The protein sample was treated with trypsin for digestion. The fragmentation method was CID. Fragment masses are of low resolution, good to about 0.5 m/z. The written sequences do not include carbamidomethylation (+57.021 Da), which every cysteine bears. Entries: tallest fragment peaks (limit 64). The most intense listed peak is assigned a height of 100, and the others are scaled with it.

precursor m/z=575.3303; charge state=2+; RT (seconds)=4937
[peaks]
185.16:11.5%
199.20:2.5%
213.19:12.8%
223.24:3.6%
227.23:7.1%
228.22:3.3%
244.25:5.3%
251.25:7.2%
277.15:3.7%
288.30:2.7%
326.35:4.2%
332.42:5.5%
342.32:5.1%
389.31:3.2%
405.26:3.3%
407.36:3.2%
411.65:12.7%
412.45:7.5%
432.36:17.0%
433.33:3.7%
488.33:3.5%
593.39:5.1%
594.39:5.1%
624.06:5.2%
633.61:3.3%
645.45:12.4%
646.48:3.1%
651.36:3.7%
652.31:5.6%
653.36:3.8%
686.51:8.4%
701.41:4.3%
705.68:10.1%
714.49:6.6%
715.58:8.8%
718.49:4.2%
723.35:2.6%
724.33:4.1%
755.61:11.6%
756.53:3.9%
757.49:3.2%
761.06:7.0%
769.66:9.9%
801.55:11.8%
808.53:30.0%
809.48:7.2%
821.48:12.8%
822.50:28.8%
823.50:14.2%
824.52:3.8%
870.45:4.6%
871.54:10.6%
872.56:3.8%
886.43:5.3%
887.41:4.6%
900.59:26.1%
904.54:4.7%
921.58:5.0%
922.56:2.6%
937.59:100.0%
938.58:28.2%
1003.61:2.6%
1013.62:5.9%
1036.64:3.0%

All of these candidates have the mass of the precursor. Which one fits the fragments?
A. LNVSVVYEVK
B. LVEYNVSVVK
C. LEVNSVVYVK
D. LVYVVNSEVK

Candidate B, LVEYNVSVVK. Matched b and y ions by option: 7 for A, 10 for B, 5 for C and 6 for D.

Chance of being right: 99%
Identified fragments:
m/z 185.16: a2+
m/z 213.19: b2+
m/z 342.32: b3+
m/z 432.36: y4+
m/z 433.33: y4+ M+1
m/z 645.45: y6+
m/z 646.48: y6+ M+1
m/z 701.41: b6-NH3+
m/z 718.49: b6+
m/z 808.53: y7+
m/z 809.48: y7+ M+1
m/z 904.54: b8+
m/z 937.59: y8+
m/z 938.58: y8+ M+1
m/z 1003.61: b9+
m/z 1036.64: y9+